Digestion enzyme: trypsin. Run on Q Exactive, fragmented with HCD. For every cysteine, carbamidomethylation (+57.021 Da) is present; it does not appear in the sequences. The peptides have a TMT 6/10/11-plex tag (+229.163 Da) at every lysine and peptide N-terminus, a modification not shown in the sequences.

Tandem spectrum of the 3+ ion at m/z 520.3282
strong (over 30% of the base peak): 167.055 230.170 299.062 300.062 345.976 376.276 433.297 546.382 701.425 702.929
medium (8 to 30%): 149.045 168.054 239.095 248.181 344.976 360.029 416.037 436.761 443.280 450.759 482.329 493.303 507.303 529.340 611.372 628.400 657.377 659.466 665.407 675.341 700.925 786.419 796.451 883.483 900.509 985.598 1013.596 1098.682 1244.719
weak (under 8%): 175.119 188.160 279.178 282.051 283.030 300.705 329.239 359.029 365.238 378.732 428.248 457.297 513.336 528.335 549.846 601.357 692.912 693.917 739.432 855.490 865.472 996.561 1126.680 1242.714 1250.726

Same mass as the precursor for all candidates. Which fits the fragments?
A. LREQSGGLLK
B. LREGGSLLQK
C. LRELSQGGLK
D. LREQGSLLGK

Option D. The b and y ions that match come to 6 for A, 2 for B, 5 for C and 11 for D.

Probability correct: 99%
Fragment ions: cleaved tag = 230.17, y5-NH3++ = 365.24, y1 = 376.28, b4++ = 378.73, y2 = 433.30, b6++ = 450.76, b2-NH3 = 482.33, b7++ = 507.30, y3 = 546.38, b3-NH3 = 611.37, b3 = 628.40, y4 = 659.47, b4-NH3 = 739.43, b5-NH3 = 796.45, b6-NH3 = 883.48, b6 = 900.51, a7 = 985.60, b7-NH3 = 996.56, b7 = 1013.60, a8 = 1098.68, b8 = 1126.68